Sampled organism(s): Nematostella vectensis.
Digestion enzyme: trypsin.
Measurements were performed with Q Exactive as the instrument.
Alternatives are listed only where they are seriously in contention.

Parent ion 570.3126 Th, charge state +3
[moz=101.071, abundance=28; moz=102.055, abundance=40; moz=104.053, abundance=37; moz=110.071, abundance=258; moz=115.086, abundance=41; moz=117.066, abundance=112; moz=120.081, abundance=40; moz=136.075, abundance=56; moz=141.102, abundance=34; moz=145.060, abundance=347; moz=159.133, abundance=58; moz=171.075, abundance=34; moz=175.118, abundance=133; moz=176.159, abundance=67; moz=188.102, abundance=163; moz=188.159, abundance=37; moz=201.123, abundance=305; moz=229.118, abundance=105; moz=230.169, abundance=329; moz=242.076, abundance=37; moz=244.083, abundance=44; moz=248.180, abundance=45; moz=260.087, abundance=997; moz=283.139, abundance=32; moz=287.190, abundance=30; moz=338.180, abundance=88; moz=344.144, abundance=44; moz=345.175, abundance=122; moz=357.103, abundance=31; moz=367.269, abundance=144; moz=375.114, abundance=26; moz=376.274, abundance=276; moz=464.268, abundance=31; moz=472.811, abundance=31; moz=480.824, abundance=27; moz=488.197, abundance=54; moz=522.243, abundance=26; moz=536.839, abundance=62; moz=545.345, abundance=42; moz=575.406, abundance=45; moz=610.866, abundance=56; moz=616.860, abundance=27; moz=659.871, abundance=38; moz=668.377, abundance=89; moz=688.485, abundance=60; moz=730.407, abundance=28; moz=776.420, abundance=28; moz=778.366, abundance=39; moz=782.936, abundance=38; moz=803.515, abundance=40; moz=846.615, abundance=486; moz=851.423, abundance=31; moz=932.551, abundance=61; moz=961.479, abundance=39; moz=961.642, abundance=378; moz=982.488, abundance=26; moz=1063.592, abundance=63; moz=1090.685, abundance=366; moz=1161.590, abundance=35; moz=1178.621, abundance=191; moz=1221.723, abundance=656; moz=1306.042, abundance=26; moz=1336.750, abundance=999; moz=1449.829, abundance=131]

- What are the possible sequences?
  #1 SGDIDMEDLK(+229.16)K(+229.16), very high

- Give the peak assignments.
  y1 376.274
y2 2+ 367.269
y3 846.615
y4 961.642
y5 1090.685
y6 1221.723
y7 1336.750
y8 1449.829
y9 2+ 782.936
b2 145.060
b3 260.087
b5 488.197
y4-NH3 2+ 472.811
y5-H2O 2+ 536.839
y7-H2O 2+ 659.871
b3-H2O 242.076
a2 117.066
int. DI-CO 201.123
int. DI 229.118
int. DID 344.144
imm(E) 102.055
imm(M) 104.053
tag ion 230.169

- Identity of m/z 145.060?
  The signal at m/z 145.060 corresponds to b2, namely the first 2 residues (SG), charge 1+.

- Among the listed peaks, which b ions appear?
  b2, b3 and b5.

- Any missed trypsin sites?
  The sequence shows 1: after K10.